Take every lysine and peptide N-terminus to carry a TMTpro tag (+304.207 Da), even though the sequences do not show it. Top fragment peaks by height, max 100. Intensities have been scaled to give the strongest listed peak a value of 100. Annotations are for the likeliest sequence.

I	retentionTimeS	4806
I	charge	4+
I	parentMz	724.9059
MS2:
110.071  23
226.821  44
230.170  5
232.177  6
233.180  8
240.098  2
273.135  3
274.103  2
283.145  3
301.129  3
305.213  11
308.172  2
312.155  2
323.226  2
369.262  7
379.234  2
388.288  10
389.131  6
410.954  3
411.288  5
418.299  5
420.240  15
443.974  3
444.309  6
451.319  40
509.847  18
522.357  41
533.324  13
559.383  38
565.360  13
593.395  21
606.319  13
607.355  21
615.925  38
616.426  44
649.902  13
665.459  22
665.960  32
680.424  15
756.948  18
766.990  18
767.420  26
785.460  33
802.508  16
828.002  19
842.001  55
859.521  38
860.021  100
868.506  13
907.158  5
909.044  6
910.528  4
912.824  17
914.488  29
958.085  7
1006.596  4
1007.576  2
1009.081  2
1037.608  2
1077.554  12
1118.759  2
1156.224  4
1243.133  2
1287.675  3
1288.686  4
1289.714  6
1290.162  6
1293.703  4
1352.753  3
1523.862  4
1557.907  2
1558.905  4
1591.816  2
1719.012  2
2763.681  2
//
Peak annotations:
| m/z | ion |
|---|---|
| 842.001 | b10^2+ |
| 451.319 | y1 |
| 785.460 | b9^2+ |
| 914.488 | y5 |
| 767.420 | y4 |
| 110.071 | immonium H |
| 607.355 | b11^3+ |
| 756.948 | b8^2+ |
| 533.324 | b2 |
| 565.360 | y2 |
| 649.902 | b6^2+ |
| 1077.554 | y6 |
| 305.213 | tag ion |
| 418.299 | b1 |
| 910.528 | b11^2+ |
| 308.172 | internal GLH |
Likeliest peptide: LDLYGKVDGLHYFSDNK - near certain, 99%
Modifications: only the fixed ones
Molecular formula: C115[13C]21H209N25[15N]6O37
Explained intensity: 31%
Bond coverage: 11 of 16
Neutral mass: 2895.594 Da
Residues the ladder does not order: L3-K6, V7-D8, S14-D15

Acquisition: The peptides result from digestion with trypsin. Note that the instrument was Orbitrap Fusion Lumos.